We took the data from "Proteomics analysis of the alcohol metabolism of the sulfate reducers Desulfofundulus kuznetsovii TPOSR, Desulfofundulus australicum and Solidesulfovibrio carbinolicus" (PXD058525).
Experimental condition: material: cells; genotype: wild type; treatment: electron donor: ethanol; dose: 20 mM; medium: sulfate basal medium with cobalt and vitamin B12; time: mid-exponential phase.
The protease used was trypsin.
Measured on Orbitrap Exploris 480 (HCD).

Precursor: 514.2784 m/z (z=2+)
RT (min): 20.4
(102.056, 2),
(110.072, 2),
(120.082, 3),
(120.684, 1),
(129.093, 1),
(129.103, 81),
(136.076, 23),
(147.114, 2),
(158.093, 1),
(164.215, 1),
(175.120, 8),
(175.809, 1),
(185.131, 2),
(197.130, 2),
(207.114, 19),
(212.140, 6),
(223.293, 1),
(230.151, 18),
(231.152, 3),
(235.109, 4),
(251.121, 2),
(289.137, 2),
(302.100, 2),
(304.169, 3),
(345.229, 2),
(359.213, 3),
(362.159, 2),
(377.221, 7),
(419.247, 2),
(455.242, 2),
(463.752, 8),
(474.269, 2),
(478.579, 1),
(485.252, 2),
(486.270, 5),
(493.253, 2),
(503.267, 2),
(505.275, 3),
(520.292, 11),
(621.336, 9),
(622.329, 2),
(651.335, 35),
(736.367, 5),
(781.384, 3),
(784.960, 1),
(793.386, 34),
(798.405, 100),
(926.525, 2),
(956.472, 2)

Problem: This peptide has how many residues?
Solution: Residue count: 8.

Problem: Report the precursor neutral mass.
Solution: Take the m/z, subtract 1.00728, multiply what remains by 2, and you get 1026.542 Da.

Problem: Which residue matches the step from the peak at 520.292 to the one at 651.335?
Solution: Subtraction gives 131.043, which matches the residue mass of methionine (M) (131.040).

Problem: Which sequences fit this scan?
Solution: TKFMTLMR
Estimated probability: 0.99
Runners-up: n/a

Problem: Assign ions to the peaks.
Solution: 175.120 y1 +R | 419.247 y3 +LM | 520.292 y4 +T | 651.335 y5 +M | 798.405 y6 +F | 463.752 y7^2 +K | 230.151 b2 +TK | 377.221 b3 +F | 158.093 y1-17 | 289.137 y2-17 | 503.267 y4-17 | 781.384 y6-17 | 455.242 y7-17^2 | 212.140 b2-18 | 359.213 b3-18 | 505.275 precursor-18^2 | 493.253 int FMTL | 120.082 F immonium
Probably mixed in: AYGDFEAVR (2+), giving 235.109 b2 | 345.229 y3 | 474.269 y4 | 621.336 y5 | 736.367 y6 | 793.386 y7